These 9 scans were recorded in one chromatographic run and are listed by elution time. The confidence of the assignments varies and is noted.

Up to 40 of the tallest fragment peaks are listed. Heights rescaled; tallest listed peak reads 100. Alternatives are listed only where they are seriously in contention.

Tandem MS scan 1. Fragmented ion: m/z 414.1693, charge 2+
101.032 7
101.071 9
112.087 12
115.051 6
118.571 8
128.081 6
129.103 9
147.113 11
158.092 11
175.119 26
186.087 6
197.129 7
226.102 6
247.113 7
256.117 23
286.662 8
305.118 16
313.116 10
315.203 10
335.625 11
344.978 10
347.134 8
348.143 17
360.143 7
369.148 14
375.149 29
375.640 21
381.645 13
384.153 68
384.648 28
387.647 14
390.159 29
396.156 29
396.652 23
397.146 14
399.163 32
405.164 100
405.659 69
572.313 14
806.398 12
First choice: no peptide assigned
Precursor neutral mass: 826.324 Da

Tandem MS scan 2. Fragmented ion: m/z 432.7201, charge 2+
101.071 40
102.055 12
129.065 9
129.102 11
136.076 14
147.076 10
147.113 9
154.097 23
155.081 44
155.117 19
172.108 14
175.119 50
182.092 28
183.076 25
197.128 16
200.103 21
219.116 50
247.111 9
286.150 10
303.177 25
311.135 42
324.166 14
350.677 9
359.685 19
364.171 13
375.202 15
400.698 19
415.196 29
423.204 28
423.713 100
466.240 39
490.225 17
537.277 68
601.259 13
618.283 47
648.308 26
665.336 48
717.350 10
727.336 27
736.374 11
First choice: QAAGKM[Oxidation]SR (prob. 0.55)
Precursor neutral mass: 863.426 Da
Peaks accounted for: a1 101.071 | int(AG) 129.065 | a2 172.108 | y1 175.119 | b2-H2O 182.092 | b2-NH3 183.076 | b2 200.103 | b4-NH3 311.135 | y6-H2O++ 324.166 | y7-H2O++ 359.685 | precursor-H2O++ 423.713 | y4 537.277 | y6-NH3 648.308 | y6 665.336 | y7 736.374

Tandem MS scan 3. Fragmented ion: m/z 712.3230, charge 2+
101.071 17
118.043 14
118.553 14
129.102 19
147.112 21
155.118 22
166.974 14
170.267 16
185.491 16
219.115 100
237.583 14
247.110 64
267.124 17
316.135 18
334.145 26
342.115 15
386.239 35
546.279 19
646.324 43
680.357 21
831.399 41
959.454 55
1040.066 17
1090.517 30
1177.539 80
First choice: M[Oxidation]VSMQNAAQNGTR (prob. 0.90)
Calculated monoisotopic mass: 1422.6344 Da
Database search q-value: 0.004
Precursor neutral mass: 1422.631 Da
Peaks accounted for: imm Q 101.071 | a2 219.115 | b2 247.110 | b3-H2O 316.135 | b3 334.145 | y6 646.324 | y8 831.399 | y9 959.454 | y10 1090.517 | y11 1177.539

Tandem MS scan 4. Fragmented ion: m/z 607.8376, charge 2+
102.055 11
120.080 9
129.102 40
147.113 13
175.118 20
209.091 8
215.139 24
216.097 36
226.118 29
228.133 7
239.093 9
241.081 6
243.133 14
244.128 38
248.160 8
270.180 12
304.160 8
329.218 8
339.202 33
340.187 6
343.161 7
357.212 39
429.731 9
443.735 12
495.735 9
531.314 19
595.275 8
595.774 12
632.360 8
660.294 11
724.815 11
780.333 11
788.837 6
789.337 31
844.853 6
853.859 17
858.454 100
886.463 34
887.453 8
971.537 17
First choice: DKLPETPSVTK (prob. 0.90)
Calculated monoisotopic mass: 1213.6554 Da
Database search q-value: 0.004
Precursor neutral mass: 1213.661 Da
Peaks accounted for: imm E 102.055 | y1-H2O 129.102 | y1 147.113 | b2-H2O 226.118 | b2 244.128 | y2 248.160 | a3 329.218 | b3-H2O 339.202 | b3-NH3 340.187 | b3 357.212 | y8++ 429.731 | y5 531.314 | y6 632.360 | y8 858.454 | y9 971.537

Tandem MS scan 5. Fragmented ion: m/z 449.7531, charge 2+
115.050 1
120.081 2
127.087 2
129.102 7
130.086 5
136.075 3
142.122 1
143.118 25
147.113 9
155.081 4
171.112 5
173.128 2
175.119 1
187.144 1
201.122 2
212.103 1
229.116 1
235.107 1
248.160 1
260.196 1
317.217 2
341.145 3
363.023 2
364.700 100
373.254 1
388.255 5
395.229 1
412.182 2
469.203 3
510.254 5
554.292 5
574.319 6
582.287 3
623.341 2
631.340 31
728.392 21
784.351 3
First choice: GLPGGEAGLK (prob. 0.98)
Calculated monoisotopic mass: 897.4920 Da
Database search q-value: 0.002
Precursor neutral mass: 897.492 Da
Peaks accounted for: int(GG) 115.050 | int(PG-CO) 127.087 | y1-H2O 129.102 | y1-NH3 130.086 | a2 143.118 | y1 147.113 | int(PG) 155.081 | b2 171.112 | int(PGG) 212.103 | y2 260.196 | y3 317.217 | int(PGGE) 341.145 | y8++ 364.700 | y4 388.255 | int(PGGEA) 412.182 | int(PGGEAG) 469.203 | a7 554.292 | y6 574.319 | b7 582.287 | y7 631.340 | y8 728.392

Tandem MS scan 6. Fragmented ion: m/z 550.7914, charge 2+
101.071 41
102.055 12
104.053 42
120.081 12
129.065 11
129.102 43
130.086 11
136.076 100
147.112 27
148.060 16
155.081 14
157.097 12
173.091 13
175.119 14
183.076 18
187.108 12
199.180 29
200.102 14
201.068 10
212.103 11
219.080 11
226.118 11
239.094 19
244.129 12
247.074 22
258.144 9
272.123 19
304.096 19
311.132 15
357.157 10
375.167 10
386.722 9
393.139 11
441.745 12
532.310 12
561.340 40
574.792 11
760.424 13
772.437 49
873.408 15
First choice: EAQPNPGFLK (prob. 0.75)
Precursor neutral mass: 1099.568 Da
Peaks accounted for: imm Q 101.071 | a1 102.055 | imm F 120.081 | y1-H2O 129.102 | y1-NH3 130.086 | y1 147.112 | a2 173.091 | b2-H2O 183.076 | b3-H2O 311.132 | y7++ 386.722 | y5 561.340 | y7 772.437

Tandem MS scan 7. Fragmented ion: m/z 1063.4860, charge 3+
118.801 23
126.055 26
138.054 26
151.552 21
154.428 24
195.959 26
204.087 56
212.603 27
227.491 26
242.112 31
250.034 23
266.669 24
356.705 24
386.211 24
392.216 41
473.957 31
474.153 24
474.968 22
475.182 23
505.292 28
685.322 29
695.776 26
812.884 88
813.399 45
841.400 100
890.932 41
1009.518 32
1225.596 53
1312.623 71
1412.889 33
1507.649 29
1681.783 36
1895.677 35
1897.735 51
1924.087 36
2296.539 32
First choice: SSEEQEKASESESVGPSGASSETFQQLSGTK (prob. 0.90)
Calculated monoisotopic mass: 3187.4277 Da
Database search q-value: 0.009
Precursor neutral mass: 3187.436 Da
Peaks accounted for: int(GPS) 242.112 | y4 392.216 | y5 505.292 | b13-H2O++ 695.776 | y16++ 812.884 | y17++ 841.400 | y18++ 890.932 | y9 1009.518 | y11 1225.596 | y12 1312.623 | y17 1681.783

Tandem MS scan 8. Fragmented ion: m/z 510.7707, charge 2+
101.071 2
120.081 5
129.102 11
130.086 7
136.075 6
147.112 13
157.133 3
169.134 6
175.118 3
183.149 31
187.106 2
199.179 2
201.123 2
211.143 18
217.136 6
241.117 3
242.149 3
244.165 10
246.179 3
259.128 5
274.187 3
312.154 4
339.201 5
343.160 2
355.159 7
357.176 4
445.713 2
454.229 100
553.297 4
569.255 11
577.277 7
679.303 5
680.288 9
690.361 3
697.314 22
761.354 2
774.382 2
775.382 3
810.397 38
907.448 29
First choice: no peptide assigned
Precursor neutral mass: 1019.527 Da

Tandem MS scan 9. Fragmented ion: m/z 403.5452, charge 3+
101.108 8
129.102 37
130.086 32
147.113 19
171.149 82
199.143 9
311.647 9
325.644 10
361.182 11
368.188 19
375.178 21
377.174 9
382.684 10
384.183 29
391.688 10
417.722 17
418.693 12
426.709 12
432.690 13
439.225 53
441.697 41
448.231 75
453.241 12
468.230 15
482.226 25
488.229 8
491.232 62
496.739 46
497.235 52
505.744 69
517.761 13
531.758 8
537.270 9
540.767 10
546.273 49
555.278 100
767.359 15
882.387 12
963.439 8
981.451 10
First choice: VVDLYQRC[Carbamidomethyl]R (prob. 0.90)
Calculated monoisotopic mass: 1207.6132 Da
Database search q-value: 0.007
Source protein: F-box associated domain-containing protein (AXG93_4010s1060, A0A176VH65)
Precursor neutral mass: 1207.614 Da
Peaks accounted for: a2 171.149 | b2 199.143 | y5++ 391.688 | y6++ 448.231 | y7-H2O++ 496.739 | y7-NH3++ 497.235 | y7++ 505.744 | b8++ 517.761 | y8-H2O++ 546.273 | y8++ 555.278

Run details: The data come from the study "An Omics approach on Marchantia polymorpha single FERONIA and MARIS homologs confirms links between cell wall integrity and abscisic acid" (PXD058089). The sample material stems from Marchantia polymorpha. The study compares Marchantia polymorpha knock-down mutants of the FERONIA homolog (Mpfer-1) and the MARIS homolog (Mpmri-1) with wild-type Tak-1 and Tak-2 by transcriptomics and proteomics. It asks how these cell wall integrity components regulate defense and abscisic acid responses. Digestion: trypsin. Spectra were recorded on Q Exactive Plus using HCD fragmentation.